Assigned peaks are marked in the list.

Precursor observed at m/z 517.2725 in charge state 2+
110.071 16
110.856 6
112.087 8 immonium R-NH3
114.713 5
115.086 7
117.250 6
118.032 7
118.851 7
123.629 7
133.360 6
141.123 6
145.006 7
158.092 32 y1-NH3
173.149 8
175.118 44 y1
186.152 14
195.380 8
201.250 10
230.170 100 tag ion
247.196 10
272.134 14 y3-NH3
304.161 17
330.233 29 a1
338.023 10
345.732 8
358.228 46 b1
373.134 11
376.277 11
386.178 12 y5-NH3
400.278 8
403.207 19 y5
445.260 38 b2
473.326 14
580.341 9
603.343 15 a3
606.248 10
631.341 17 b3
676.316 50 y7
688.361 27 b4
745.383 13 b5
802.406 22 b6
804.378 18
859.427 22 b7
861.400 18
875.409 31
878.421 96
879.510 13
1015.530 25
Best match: [+229.1629]-QSWGGGGR
Probability: 99%
Elemental formula: C41[13C]4H69N14[15N]O13
Matched intensity: 54%
Bond coverage: 7 of 7
Residues whose order the peaks leave open: none

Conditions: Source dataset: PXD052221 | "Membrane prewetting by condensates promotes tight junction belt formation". Organism: Canis lupus familiaris. Recorded for this sample: strain: MDCK-II. Digestion: trypsin. Analysis was carried out on Orbitrap Fusion Lumos.